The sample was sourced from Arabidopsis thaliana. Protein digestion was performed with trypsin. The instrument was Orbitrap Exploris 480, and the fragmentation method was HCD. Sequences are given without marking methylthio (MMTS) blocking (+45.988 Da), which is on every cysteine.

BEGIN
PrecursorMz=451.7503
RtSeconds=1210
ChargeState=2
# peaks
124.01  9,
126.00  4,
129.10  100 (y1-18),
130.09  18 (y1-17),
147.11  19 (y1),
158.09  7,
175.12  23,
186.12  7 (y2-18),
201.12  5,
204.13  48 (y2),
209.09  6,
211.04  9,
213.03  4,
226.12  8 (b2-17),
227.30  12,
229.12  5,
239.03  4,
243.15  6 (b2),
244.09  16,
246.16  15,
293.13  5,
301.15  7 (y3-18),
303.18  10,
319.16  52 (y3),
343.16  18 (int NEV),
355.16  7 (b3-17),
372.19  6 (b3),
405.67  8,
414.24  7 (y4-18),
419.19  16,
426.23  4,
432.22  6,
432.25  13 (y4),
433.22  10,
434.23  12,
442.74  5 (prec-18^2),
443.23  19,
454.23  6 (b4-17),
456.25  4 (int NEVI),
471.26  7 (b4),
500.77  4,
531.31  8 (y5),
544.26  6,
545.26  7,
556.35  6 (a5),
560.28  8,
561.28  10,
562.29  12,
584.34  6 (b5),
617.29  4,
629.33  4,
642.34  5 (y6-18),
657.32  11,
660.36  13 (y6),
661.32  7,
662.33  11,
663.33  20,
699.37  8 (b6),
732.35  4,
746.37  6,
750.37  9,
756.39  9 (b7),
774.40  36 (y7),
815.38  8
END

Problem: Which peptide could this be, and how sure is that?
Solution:
#1 KNEVIN[+0.9840]GK [0.99]

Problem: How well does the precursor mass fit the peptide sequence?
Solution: Calculated m/z 451.7507 implies an error of -0.9 ppm.

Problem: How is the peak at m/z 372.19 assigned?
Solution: The identity of the m/z 372.19 peak is b3: the first 3 residues (KNE), charge 1+.

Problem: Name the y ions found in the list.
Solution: y1, y2, y3, y4, y5, y6 and y7.

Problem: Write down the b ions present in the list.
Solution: b2, b3, b4, b5, b6 and b7.